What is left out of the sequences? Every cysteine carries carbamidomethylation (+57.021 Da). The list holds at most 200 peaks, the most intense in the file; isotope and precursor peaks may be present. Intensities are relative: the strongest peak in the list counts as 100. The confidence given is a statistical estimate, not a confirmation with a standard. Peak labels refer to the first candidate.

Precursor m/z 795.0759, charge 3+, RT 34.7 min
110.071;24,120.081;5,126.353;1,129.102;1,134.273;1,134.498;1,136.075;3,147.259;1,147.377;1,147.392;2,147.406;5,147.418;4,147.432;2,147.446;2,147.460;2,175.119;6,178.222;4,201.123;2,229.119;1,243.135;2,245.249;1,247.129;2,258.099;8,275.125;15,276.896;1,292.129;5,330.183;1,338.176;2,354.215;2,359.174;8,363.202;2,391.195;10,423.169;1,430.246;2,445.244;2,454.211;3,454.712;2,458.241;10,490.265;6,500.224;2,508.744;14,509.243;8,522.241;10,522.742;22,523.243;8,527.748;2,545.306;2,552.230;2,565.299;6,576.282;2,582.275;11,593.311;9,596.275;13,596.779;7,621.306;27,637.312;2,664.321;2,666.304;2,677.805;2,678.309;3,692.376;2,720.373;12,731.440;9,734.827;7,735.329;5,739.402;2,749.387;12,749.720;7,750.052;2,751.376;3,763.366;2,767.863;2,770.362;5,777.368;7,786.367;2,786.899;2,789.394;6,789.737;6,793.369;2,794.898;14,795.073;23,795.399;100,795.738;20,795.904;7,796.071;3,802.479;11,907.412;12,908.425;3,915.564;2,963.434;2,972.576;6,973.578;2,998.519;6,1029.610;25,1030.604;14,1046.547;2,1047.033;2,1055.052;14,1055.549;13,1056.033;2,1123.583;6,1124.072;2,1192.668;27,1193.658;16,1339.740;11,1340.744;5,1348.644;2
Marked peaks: 175.119 y1 +R; 731.440 y7; 802.479 y8 +A; 915.564 y9 +L; 972.576 y10 +G; 1029.610 y11 +G; 1192.668 y12 +Y; 1339.740 y13 +F; 1055.052 y19(2+); 1123.583 y20(2+) +H; 749.387 y20(3+); 275.125 b2 +HH; 552.230 b4 +NY; 793.369 b6 +LQ; 907.412 b7 +N; 454.211 b7(2+); 522.742 b8(2+) +H; 596.275 b9(2+) +F; 677.805 b10(2+) +Y; 734.827 b12(2+) +GG; 247.129 a2; 789.394 precursor-NH3(3+); 795.073 precursor(3+); 391.195 NYL internal; 110.071 H immonium; 120.081 F immonium; 136.075 Y immonium; 454.712 b7(2+) M+1; 523.243 b8(2+) M+1; 596.779 b9(2+) M+1; 678.309 b10(2+) M+1; 735.329 b12(2+) M+1; 749.720 y20(3+) M+1; 750.052 y20(3+) M+2; 789.737 precursor-NH3(3+) M+1; 908.425 b7 M+1; 973.578 y10 M+1; 1030.604 y11 M+1; 1055.549 y19(2+) M+1; 1056.033 y19(2+) M+2; 1124.072 y20(2+) M+1; 1193.658 y12 M+1; 1340.744 y13 M+1
Proposed peptide: HHNYLQNHFYGGLASSALVVR (almost certain, 99%)
Mods: none; Theoretical neutral mass: 2382.1981 Da; Precursor error: +3.2 ppm; Intensity explained: 50%; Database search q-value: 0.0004; Residues whose order the peaks leave open: N3-Y4, L5-Q6, S15-V20

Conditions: The sample: run type: standard; material: synthetic tryptic peptide pool. Spectra were recorded on Orbitrap Fusion ETD using HCD fragmentation. Source: synthetic peptides.